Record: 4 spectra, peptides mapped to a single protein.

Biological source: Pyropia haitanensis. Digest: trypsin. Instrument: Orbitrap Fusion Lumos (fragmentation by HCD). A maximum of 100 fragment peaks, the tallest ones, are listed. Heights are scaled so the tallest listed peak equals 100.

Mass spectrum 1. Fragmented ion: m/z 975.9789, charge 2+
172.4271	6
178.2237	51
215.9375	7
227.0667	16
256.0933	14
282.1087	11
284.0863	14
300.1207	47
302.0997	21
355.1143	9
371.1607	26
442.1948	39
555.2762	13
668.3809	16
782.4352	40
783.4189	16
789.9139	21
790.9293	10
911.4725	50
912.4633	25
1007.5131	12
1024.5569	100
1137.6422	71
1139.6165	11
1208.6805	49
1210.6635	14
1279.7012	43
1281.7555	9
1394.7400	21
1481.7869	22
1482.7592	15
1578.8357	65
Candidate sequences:
1) EDGAPSDAAILENTHALAR | 99%
Matched peaks: 227.07 is b2-H2O | 282.11 is internal-PSD-H2O | 284.09 is b3-H2O | 300.12 is internal-PSD | 302.10 is b3 | 371.16 is internal-APSD | 442.19 is internal-PSDAA | 555.28 is internal-PSDAAI | 668.38 is y6 | 782.44 is y7 | 789.91 is y15 2+ | 911.47 is y8 | 1007.51 is y9-NH3 | 1024.56 is y9 | 1137.64 is y10 | 1208.68 is y11 | 1279.70 is y12 | 1394.74 is y13 | 1481.79 is y14 | 1578.84 is y15

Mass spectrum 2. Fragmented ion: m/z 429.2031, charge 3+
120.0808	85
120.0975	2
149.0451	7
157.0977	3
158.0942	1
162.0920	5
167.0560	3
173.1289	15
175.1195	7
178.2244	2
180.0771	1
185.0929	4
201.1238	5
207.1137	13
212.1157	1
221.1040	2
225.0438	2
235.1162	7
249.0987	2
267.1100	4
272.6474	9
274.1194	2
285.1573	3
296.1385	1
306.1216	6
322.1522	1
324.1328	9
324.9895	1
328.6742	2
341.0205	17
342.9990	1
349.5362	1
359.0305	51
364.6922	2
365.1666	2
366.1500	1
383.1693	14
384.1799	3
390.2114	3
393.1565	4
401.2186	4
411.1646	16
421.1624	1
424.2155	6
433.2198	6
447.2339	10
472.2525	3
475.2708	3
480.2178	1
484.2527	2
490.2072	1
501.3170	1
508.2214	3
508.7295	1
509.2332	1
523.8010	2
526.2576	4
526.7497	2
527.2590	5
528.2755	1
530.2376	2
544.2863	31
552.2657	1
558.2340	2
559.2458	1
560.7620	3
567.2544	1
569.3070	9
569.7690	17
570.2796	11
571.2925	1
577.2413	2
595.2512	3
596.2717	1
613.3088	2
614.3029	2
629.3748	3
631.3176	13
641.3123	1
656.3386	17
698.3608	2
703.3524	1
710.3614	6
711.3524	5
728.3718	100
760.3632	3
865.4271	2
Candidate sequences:
1) FSGEHPSPGGSAR | 99%
Matched peaks: 120.08 is Imm-F | 157.10 is internal-PS-CO | 158.09 is y1-NH3 | 175.12 is y1 | 185.09 is internal-PS | 207.11 is a2 | 249.10 is internal-EH-H2O | 267.11 is internal-EH | 272.65 is y6 2+ | 274.12 is b3-H2O | 306.12 is internal-GEH-H2O | 322.15 is internal-HPS | 324.13 is internal-GEH | 364.69 is y8 2+ | 390.21 is y4 | 411.16 is internal-SGEH | 424.22 is y9-H2O 2+ | 433.22 is y9 2+ | 447.23 is y5 | 526.26 is y11 2+ | 527.26 is y6-NH3 | 530.24 is a5 | 544.29 is y6 | 558.23 is b5 | 560.76 is y12-H2O 2+ | 569.77 is y12 2+ | 613.31 is y7-H2O | 631.32 is y7 | 710.36 is y8-H2O | 711.35 is y8-NH3 | 728.37 is y8 | 865.43 is y9

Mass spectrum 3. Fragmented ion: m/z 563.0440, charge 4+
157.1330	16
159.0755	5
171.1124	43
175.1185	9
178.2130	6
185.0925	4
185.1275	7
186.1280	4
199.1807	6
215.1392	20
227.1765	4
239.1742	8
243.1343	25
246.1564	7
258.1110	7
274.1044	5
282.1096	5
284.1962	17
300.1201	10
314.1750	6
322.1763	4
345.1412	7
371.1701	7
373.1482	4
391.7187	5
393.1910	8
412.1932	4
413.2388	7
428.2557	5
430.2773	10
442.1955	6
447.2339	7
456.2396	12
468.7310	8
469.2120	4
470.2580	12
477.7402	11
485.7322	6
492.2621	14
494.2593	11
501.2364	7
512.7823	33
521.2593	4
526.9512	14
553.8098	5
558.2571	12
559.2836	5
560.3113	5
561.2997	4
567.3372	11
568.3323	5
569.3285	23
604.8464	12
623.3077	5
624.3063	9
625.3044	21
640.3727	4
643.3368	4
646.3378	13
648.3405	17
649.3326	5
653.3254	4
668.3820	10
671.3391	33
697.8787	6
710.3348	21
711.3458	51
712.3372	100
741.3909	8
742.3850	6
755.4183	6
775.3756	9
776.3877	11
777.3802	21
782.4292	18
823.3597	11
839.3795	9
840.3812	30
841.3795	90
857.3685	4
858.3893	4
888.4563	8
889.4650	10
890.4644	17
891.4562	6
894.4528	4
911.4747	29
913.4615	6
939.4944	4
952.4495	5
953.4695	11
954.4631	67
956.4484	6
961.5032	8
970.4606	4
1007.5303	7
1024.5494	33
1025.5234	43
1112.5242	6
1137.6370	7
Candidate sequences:
1) IGKEDGAPSDAAILENTHALAR | 99%
Matched peaks: 171.11 is b2 | 175.12 is y1 | 246.16 is y2 | 258.11 is internal-DAA | 274.10 is internal-SDA | 282.11 is internal-PSD-H2O | 300.12 is internal-PSD | 345.14 is internal-ENT | 391.72 is y7 2+ | 428.26 is b4 | 430.28 is y4 | 442.20 is internal-PSDAA | 447.23 is y8-H2O 2+ | 456.24 is y8 2+ | 485.73 is b10 2+ | 512.78 is y9 2+ | 526.95 is y15 3+ | 560.31 is y10-H2O 2+ | 567.34 is y5 | 569.33 is y10 2+ | 604.85 is y11 2+ | 653.33 is b7-H2O | 668.38 is y6 | 671.34 is b7 | 697.88 is y13 2+ | 741.39 is y14 2+ | 782.43 is y7 | 894.45 is y8-NH3 | 911.47 is y8 | 952.45 is b10-H2O | 970.46 is b10 | 1007.53 is y9-NH3 | 1024.55 is y9 | 1112.52 is b12 | 1137.64 is y10
Another precursor seems to contribute: VALESMVM[Oxidation]AR (2+, m/z 561.79): 284.20 is b3 | 393.19 is y3 | 413.24 is b4 | 492.26 is y4 | 710.33 is y6 | 839.38 is y7

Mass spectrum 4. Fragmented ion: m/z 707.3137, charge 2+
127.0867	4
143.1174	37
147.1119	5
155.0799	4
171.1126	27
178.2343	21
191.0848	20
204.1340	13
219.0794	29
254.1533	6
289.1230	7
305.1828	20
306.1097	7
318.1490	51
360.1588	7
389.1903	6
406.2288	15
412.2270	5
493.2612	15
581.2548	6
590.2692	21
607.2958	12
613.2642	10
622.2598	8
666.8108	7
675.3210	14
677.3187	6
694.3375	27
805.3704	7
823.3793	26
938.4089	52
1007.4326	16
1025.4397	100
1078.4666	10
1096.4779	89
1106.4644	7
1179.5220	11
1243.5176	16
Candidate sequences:
1) GIM[Oxidation]ASDESNSTTGK | 99%
Matched peaks: 143.12 is a2 | 147.11 is y1 | 171.11 is b2 | 191.08 is internal-M[Oxidation]A-CO | 204.13 is y2 | 219.08 is internal-M[Oxidation]A | 305.18 is y3 | 306.11 is internal-M[Oxidation]AS | 318.15 is b3 | 389.19 is b4 | 406.23 is y4 | 493.26 is y5 | 622.26 is y12 2+ | 677.32 is y7-NH3 | 694.34 is y7 | 805.37 is y8-H2O | 823.38 is y8 | 938.41 is y9 | 1007.43 is y10-H2O | 1025.44 is y10 | 1078.47 is y11-H2O | 1096.48 is y11 | 1179.52 is y12-CH4SO | 1243.52 is y12

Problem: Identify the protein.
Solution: Uncharacterized protein (I4F81_005438, A0ACC3BYT9, Pyropia yezoensis).

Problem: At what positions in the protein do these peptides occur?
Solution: GIMASDESNSTTGK (79-92), IGKEDGAPSDAAILENTHALAR (203-224), EDGAPSDAAILENTHALAR (206-224), FSGEHPSPGGSAR (396-408).

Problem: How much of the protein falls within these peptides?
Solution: 49 of 416 residues; coverage 12%.